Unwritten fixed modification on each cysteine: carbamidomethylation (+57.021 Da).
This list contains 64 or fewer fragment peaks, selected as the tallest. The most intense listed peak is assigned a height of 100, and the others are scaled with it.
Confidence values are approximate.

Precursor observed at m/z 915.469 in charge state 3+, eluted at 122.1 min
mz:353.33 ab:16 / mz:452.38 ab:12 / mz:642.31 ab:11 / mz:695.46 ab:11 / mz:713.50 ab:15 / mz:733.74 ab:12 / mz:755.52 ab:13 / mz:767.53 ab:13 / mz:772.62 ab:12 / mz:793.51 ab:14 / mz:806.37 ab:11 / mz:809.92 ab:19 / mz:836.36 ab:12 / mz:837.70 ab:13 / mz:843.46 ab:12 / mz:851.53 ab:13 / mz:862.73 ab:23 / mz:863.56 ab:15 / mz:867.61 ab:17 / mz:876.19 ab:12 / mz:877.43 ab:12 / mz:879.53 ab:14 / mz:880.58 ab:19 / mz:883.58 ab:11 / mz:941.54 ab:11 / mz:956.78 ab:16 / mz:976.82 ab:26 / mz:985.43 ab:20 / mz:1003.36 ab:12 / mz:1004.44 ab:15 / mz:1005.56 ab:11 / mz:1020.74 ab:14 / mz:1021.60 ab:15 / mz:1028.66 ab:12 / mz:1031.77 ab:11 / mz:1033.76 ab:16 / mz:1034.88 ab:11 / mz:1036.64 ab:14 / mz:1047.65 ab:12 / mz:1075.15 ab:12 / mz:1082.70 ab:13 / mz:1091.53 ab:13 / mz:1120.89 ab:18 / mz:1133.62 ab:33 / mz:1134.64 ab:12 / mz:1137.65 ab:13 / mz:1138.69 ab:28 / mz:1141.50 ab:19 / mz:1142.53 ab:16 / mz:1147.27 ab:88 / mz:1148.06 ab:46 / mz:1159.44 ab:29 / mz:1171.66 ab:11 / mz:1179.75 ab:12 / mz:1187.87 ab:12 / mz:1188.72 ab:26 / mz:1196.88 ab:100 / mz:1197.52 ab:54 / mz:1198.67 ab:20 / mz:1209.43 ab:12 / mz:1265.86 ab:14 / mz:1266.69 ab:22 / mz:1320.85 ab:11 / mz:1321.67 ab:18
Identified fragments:
- y3, 353.33
- y4, 452.38
- y7, 793.51
- y9, 1020.74
- y10, 1133.62
- y20 2+, 1137.65
- b13 2+, 713.50
- b14 2+, 806.37
- b17 2+, 976.82
- b20 2+, 1147.27
- b21 2+, 1196.88
- b6-NH3, 642.31
- b8-NH3, 836.36
- y10 13C, 1134.64
Suggested sequence: VNAWTSGHNDQSQWLQVDLLVPTK[Label:13C(6)15N(2)] - probable, 90%
Molecular formula: C116[13C]6H186N32[15N]2O38; Calculated mass: 2743.3809 Da; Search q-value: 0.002

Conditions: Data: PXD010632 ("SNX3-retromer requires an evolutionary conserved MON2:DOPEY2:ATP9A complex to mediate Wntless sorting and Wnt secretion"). The origin of the sample is Homo sapiens. Sample details: strain: RPE-1; material: cell lysate; extract: GFP nanotrap immunoprecipitation; silac channels: GFP (light), GFP-SNX3 (medium), GFP-SNX12 (heavy). Digestion of the proteins employed trypsin. Fragmentation by CID; spectra measured on LTQ Orbitrap Velos. Fragments were measured at unit resolution, so match them within 0.5 m/z.